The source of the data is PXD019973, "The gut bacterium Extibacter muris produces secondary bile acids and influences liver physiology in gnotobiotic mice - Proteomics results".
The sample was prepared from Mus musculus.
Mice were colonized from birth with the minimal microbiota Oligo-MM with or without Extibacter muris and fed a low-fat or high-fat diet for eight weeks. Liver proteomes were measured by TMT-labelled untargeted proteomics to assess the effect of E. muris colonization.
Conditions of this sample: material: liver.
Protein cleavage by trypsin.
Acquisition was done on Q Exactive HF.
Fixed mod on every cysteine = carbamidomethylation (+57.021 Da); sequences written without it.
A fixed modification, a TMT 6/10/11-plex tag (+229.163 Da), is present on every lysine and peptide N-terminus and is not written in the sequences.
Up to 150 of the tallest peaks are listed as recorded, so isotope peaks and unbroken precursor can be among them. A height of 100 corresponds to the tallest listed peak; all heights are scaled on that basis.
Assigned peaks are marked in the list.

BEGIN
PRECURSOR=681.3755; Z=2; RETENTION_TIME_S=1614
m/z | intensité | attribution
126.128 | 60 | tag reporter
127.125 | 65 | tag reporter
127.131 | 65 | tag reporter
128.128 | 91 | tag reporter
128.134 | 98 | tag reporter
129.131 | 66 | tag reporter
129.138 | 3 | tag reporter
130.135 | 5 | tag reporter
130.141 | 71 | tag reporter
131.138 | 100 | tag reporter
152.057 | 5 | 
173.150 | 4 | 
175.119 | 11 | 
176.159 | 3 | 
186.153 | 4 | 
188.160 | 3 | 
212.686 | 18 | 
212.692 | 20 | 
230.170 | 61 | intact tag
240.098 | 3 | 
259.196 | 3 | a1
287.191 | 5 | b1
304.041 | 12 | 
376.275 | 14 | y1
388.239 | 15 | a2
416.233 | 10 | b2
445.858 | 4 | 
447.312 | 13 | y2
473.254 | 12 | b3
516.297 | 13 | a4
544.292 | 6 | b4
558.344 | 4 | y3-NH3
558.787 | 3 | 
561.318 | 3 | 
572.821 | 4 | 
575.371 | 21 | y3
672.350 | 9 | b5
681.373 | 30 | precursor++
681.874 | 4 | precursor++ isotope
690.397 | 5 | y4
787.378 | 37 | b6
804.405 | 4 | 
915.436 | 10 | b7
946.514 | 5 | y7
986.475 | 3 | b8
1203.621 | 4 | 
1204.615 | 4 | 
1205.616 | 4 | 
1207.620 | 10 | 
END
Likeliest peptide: GEGAQN[Deamidated]QAK (very high)
Formula: C51[13C]8H98N14[15N]2O20
Calculated mass: 1360.7352 Da
Precursor error: +0.9 ppm
Explained intensity: 88%
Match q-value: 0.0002
From protein: Ribosome-binding protein 1 (Rrbp1, Q99PL5)
Species: Mus musculus
Observed mass: 1360.736 Da
Order not shown by the fragments: none